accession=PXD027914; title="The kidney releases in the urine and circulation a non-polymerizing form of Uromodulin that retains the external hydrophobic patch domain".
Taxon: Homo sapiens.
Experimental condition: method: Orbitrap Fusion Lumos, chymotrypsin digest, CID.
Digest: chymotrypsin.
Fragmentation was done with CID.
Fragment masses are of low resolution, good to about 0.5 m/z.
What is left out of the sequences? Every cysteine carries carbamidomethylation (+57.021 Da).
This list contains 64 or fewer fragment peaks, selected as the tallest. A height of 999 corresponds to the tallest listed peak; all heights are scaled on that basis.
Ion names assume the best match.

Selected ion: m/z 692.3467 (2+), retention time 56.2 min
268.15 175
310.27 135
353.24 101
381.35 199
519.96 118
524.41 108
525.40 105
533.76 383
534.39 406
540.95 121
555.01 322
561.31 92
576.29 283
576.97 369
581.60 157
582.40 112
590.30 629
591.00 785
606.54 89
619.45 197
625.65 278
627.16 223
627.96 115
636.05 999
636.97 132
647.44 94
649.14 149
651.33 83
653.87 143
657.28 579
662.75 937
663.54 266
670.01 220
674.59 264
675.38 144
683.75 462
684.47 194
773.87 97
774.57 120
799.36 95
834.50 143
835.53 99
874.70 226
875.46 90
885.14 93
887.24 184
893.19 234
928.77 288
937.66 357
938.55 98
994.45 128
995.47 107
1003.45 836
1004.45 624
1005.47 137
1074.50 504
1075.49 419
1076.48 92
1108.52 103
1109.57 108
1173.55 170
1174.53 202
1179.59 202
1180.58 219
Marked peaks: 1003.45 -> y8; 1074.50 -> y9 +A; 1173.55 -> y10 +V; 636.05 -> y11^2 +P; 310.27 -> b3 +LPV; 381.35 -> b4 +A; 834.50 -> b8; 994.45 -> b9 +C; 1108.52 -> b10 +N; 555.01 -> b10^2; 1179.59 -> b11 +A; 590.30 -> b11^2; 353.24 -> a4; 683.75 -> parent-H2O^2; 835.53 -> b8 iso1; 1004.45 -> y8 iso1; 1075.49 -> y9 iso1
Hits:
* LPVAPREACNAW	0.99
Modified residues: only the fixed ones
Calculated monoisotopic mass: 1382.6765 Da
Matched intensity: 38%
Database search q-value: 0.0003
Source protein: Complement C1r subcomponent-like protein (C1RL, Q9NZP8)
Species: Homo sapiens
Residues whose order the peaks leave open: P5-A8